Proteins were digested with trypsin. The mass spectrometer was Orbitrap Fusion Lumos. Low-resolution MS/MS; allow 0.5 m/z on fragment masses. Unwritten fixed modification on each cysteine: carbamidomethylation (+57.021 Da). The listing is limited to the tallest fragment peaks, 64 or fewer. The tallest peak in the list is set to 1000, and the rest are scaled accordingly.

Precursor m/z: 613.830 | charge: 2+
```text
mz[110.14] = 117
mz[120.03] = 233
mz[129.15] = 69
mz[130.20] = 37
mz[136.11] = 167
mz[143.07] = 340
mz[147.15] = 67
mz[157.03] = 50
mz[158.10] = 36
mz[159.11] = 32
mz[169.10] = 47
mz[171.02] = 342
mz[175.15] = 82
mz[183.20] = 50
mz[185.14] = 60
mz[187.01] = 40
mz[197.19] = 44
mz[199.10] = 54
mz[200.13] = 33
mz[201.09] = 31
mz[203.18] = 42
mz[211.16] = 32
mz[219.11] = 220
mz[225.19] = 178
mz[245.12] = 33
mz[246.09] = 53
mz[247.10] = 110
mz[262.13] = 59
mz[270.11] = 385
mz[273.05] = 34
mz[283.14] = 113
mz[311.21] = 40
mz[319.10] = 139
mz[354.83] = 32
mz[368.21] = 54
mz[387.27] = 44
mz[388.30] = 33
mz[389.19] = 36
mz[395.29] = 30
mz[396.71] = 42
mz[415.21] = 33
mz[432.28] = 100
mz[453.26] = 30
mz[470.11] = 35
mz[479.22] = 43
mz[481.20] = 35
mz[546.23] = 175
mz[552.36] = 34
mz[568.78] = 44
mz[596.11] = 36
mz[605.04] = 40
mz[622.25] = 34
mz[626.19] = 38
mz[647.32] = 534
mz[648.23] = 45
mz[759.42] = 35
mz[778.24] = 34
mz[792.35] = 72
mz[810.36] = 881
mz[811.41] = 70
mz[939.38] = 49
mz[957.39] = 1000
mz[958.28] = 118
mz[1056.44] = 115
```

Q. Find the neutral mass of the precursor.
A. 1225.645 Da, from (m/z − 1.00728) × 2.

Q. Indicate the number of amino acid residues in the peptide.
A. It contains 11 residues.

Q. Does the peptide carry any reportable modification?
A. No, nothing to report.

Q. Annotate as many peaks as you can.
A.
175.15  y1 +R
262.13  y2 +S
319.10  y3 +G
432.28  y4 +L
546.23  y5 +N
647.32  y6 +T
810.36  y7 +Y
957.39  y8 +F
479.22  y8^2+
1056.44  y9 +V
171.02  b2 +GL
270.11  b3 +V
157.03  y1-H2O
245.12  y2-NH3
415.21  y4-NH3
792.35  y7-H2O
939.38  y8-H2O
778.24  b7-NH3
143.07  a2
389.19  a4
120.03  immonium F
136.11  immonium Y
648.23  y6 isotope
811.41  y7 isotope
958.28  y8 isotope

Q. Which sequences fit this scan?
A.
#1 GLVFYTNLGSR | very high, 99%